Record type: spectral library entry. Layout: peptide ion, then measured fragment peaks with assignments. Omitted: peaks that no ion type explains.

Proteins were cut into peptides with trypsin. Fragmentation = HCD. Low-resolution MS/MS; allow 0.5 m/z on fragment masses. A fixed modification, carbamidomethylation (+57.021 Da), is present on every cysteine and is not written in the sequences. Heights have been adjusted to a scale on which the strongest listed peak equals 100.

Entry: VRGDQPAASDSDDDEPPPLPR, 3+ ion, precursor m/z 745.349
175.09 / 11.95 (y1)
272.14 / 18.57 (y2)
290.18 / 44.03 (y5²⁺)
338.78 / 37.80 (y6²⁺)
428.22 / 21.29 (b4)
482.37 / 28.80 (y4)
483.34 / 12.49 (y4 M+1)
556.32 / 42.83 (b5)
579.39 / 48.49 (y5)
580.45 / 24.52 (y5 M+1)
676.47 / 100.00 (y6)
676.90 / 13.35 (y12²⁺)
696.38 / 18.05 (a7)
724.39 / 17.75 (b7)
767.49 / 15.03 (a8)
795.51 / 28.06 (b8)
997.48 / 19.04 (b10)
1429.74 / 16.85 (b14)
1558.78 / 12.83 (b15)
Confidence in the match: confident